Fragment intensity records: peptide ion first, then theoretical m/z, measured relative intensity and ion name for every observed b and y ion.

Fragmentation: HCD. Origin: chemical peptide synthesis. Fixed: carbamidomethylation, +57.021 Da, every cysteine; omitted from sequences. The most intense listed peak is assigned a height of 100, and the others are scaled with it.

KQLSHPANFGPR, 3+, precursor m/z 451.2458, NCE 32
175.119   4 = y1
257.161   2 = b2
272.172   4 = y2
297.672   4 = b5²⁺
329.193   15 = y3
346.198   2 = b6²⁺
370.245   2 = b3
379.701   42 = y7²⁺
381.716   3 = b7²⁺
438.738   1 = b8²⁺
448.230   15 = y8²⁺
457.277   4 = b4
476.262   18 = y4
491.746   6 = y9²⁺
540.783   1 = b10²⁺
548.288   8 = y10²⁺
590.305   60 = y5
594.336   35 = b5
612.318   6 = y11²⁺
661.342   45 = y6
758.394   100 = y7
895.453   6 = y8
982.485   9 = y9

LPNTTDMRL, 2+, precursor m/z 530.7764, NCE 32
132.102   3 = y1
211.144   9 = b2
288.203   4 = y2
325.187   3 = b3
419.243   59 = y3
426.235   2 = b4
465.229   28 = b8²⁺
474.234   100 = y8²⁺
534.270   16 = y4
635.318   30 = y5
642.309   4 = b6
736.366   52 = y6
850.409   93 = y7
947.461   29 = y8

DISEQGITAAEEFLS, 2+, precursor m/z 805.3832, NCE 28
106.050   11 = y1
219.134   92 = y2
229.118   59 = b2
316.150   15 = b3
366.202   13 = y3
445.193   24 = b4
573.251   15 = b5
630.273   52 = b6
695.325   18 = y6
743.357   88 = b7
766.362   19 = y7
844.405   43 = b8
867.409   21 = y8
915.442   54 = b9
986.479   46 = b10
1115.521   41 = b11
1165.573   18 = y11
1244.564   100 = b12
1391.633   52 = b13

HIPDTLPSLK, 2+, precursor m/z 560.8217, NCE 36
147.113   6 = y1
251.150   74 = b2
260.197   8 = y2
347.229   5 = y3
435.750   3 = y8²⁺
444.282   100 = y4
557.366   5 = y5
564.278   2 = b5
658.413   14 = y6
677.362   3 = b6
773.440   4 = y7
861.446   1 = b8
870.493   85 = y8
983.577   3 = y9

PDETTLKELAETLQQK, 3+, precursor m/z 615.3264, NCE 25
147.113   22 = y1
213.087   50 = b2
275.171   17 = y2
342.130   34 = b3
393.206   4 = b7²⁺
403.230   18 = y3
409.224   6 = y7²⁺
443.177   17 = b4
457.727   39 = b8²⁺
465.766   5 = y8²⁺
514.269   46 = b9²⁺
530.288   9 = y9²⁺
544.225   13 = b5
549.787   24 = b10²⁺
594.335   18 = y10²⁺
614.309   29 = b11²⁺
617.362   59 = y5
650.877   21 = y11²⁺
657.309   34 = b6
664.833   14 = b12²⁺
701.401   29 = y12²⁺
721.375   8 = b13²⁺
746.404   60 = y6
751.925   46 = y13²⁺
785.404   26 = b7
816.446   77 = y14²⁺
817.441   80 = y7
849.433   10 = b15²⁺
873.960   100 = y15²⁺
914.447   9 = b8
930.525   28 = y8
1027.531   6 = b9
1059.568   17 = y9
1098.568   7 = b10

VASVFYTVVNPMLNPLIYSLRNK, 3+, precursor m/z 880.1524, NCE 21
171.113   9 = b2
258.145   13 = b3
357.213   14 = b4
504.282   14 = b5
552.332   3 = y9²⁺
609.354   2 = y10²⁺
667.345   8 = b6
768.393   4 = b7
779.942   33 = y13²⁺
780.436   32 = y6
836.964   47 = y14²⁺
867.461   6 = b8
886.498   100 = y15²⁺
966.529   5 = b9
986.556   67 = y17²⁺
1068.088   78 = y18²⁺
1080.572   5 = b10
1103.657   3 = y9
1141.622   70 = y19²⁺
1191.156   7 = y20²⁺
1234.672   10 = y21²⁺

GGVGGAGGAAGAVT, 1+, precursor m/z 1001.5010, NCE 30
214.119   3 = b3
219.134   4 = y2
271.140   16 = b4
328.162   33 = b5
347.193   3 = y4
399.199   31 = b6
418.230   8 = y5
456.220   21 = b7
489.267   6 = y6
513.242   30 = b8
546.288   7 = y7
584.279   61 = b9
603.310   15 = y8
655.316   69 = b10
674.347   7 = y9
712.337   44 = b11
731.368   6 = y10
783.374   100 = b12
788.390   15 = y11
882.443   61 = b13
887.458   2 = y12

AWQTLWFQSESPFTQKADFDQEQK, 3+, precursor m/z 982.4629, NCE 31
147.113   19 = y1
258.124   100 = b2
275.171   27 = y2
386.182   45 = b3
404.214   17 = y3
487.230   43 = b4
532.273   40 = y4
554.767   5 = y9²⁺
600.314   15 = b5
647.299   30 = y5
669.320   7 = y11²⁺
742.854   5 = y12²⁺
786.393   14 = b6
791.381   38 = y13²⁺
794.368   37 = y6
834.897   34 = y14²⁺
899.418   11 = y15²⁺
909.395   29 = y7
933.462   9 = b7
942.934   32 = y16²⁺
980.432   67 = y8
1006.963   17 = y17²⁺
1061.520   5 = b8
1080.498   49 = y18²⁺
1108.527   43 = y9
1173.537   34 = y19²⁺
1230.079   9 = y20²⁺
1236.585   17 = y10
1271.587   6 = b21²⁺
1280.603   8 = y21²⁺
1337.633   23 = y11
1484.702   10 = y12
1581.754   42 = y13
1668.786   18 = y14
1884.861   9 = y16

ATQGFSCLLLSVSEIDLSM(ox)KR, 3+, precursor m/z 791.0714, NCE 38
173.092   40 = b2
175.119   91 = y1
303.214   29 = y2
358.172   30 = b4
439.742   11 = y7²⁺
450.249   11 = y3
537.281   43 = y4
547.779   17 = y9²⁺
597.313   9 = y10²⁺
640.829   14 = y11²⁺
650.365   79 = y5
697.371   15 = y12²⁺
752.303   7 = b7
753.913   6 = y13²⁺
765.392   71 = y6
865.387   7 = b8
878.476   47 = y7
1007.519   26 = y8
1007.521   26 = y17²⁺
1094.551   100 = y9
1193.620   30 = y10
1280.651   77 = y11
1393.736   42 = y12
1506.820   15 = y13

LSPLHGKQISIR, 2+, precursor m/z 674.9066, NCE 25
175.119   4 = y1
201.123   2 = b2
298.176   2 = b3
375.235   2 = y3
411.260   1 = b4
469.780   13 = y8²⁺
488.319   2 = y4
526.322   1 = y9²⁺
531.309   1 = b10²⁺
548.319   7 = b5
574.849   100 = y10²⁺
605.341   2 = b6
616.378   3 = y5
618.365   12 = y11²⁺
733.436   2 = b7
744.473   3 = y6
801.494   19 = y7
861.494   1 = b8
938.553   11 = y8
974.578   1 = b9
1051.637   1 = y9
1148.690   3 = y10
1174.694   1 = b11

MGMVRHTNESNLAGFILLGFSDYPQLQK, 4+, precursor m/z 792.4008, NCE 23
147.113   12 = y1
275.171   6 = y2
307.187   2 = y5²⁺
388.255   4 = y3
388.719   2 = y6²⁺
549.257   7 = b15³⁺
563.282   8 = y9²⁺
586.952   11 = b16³⁺
613.367   31 = y5
624.647   8 = b17³⁺
629.277   2 = b11²⁺
648.335   5 = y11²⁺
662.341   6 = b18³⁺
681.349   5 = b19³⁺
685.819   8 = b12²⁺
721.337   12 = b13²⁺
730.371   3 = b20³⁺
749.848   30 = b14²⁺
761.419   2 = y13²⁺
776.430   16 = y6
823.382   75 = b15²⁺
879.924   100 = b16²⁺
891.457   17 = y7
936.466   61 = b17²⁺
978.489   29 = y8
993.008   14 = b18²⁺
993.511   17 = y26³⁺
1021.519   30 = b19²⁺
1056.471   2 = b9
1095.053   3 = b20²⁺
1125.557   14 = y9
1182.579   43 = y10
1196.083   7 = b22²⁺
1277.615   2 = b23²⁺
1295.663   6 = y11
1296.658   5 = y23²⁺

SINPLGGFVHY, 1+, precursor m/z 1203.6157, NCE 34
182.081   1 = y1
201.123   12 = b2
315.166   25 = b3
319.140   100 = y2
412.219   10 = b4
418.208   17 = y3
525.303   2 = b5
565.277   7 = y4
582.325   2 = b6
622.298   12 = y5
639.346   7 = b7
679.320   20 = y6
786.414   10 = b8
792.404   3 = y7
885.483   4 = b9
889.457   23 = y8
1003.500   4 = y9
1022.542   6 = b10
1116.584   1 = y10